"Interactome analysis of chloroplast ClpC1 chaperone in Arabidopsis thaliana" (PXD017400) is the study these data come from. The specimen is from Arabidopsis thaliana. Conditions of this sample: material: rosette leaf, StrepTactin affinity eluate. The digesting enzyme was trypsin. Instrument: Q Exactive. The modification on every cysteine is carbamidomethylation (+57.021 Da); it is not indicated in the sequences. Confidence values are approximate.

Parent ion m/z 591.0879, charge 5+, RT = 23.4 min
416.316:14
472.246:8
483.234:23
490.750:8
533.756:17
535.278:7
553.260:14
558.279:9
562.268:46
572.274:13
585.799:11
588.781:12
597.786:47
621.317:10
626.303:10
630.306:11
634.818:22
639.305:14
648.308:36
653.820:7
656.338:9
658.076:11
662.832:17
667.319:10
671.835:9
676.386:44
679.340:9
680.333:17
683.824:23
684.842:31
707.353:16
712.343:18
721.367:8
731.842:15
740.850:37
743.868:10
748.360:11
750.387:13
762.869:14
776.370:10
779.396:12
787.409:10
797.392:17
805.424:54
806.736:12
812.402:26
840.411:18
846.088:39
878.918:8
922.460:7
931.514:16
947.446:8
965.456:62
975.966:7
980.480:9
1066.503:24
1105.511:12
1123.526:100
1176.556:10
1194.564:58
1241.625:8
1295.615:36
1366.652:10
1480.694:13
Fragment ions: none made
Candidate: none found